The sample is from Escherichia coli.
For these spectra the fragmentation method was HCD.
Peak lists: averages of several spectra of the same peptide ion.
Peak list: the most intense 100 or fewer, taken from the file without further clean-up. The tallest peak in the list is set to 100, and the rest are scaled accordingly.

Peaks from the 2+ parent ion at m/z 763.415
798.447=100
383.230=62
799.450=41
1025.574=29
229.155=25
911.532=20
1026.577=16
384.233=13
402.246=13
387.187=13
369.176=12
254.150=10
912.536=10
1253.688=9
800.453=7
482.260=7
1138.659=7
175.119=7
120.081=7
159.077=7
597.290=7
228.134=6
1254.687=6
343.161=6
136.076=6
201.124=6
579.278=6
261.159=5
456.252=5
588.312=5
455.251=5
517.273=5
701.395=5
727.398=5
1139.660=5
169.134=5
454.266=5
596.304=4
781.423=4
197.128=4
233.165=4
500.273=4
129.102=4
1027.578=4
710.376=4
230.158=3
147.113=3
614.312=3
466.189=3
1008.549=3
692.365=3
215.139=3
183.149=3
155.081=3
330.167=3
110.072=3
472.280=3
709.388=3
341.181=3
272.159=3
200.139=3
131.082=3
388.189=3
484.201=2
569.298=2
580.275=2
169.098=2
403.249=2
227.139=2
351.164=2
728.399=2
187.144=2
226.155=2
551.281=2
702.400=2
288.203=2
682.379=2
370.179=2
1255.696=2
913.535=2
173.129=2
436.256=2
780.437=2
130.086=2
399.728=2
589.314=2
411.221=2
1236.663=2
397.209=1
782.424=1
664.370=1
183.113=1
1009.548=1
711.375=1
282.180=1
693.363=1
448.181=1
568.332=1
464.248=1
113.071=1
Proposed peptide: GTIDLN[Deamidated]LPLADNLR, very high
Mods: deamidation on N6 | Molecular formula: C66H112N18O23 | Matched intensity: 55% | Backbone bonds with an ion: 12 of 13 | Protein: Fructose-1,6-bisphosphatase 1 class 2 (glpX, P0A9C9)
Ion assignments: 131.082 is a2 | 159.077 is b2 | 175.119 is y1 | 187.144 is internal-TI-CO | 197.128 is internal-TI-H2O | 200.139 is internal-NL-CO | 215.139 is internal-TI | 228.134 is internal-NL | 254.150 is b3-H2O | 272.159 is b3 | 282.180 is internal-PLA | 288.203 is y2 | 330.167 is internal-TID | 343.161 is internal-DNL | 369.176 is b4-H2O | 370.179 is b4-H2O isotope | 384.233 is y3-H2O | 387.187 is b4 | 388.189 is b4 isotope | 397.209 is internal-PLAD | 399.728 is y7++ | 402.246 is y3 | 403.249 is y3 isotope | 472.280 is a5 | 482.260 is b5-H2O | 500.273 is b5 | 517.273 is y4 | 588.312 is y5 | 589.314 is y5 isotope | 597.290 is b6-H2O | 701.395 is y6 | 702.400 is y6 isotope | 710.376 is b7-H2O | 711.375 is b7-H2O isotope | 780.437 is y7-H2O | 781.423 is y7-NH3 | 782.424 is y7-NH3 isotope | 798.447 is y7 | 799.450 is y7 isotope | 800.453 is y7 2nd isotope | 911.532 is y8 | 912.536 is y8 isotope | 913.535 is y8 2nd isotope | 1008.549 is y9-H2O | 1009.548 is y9-H2O isotope | 1236.663 is y11-H2O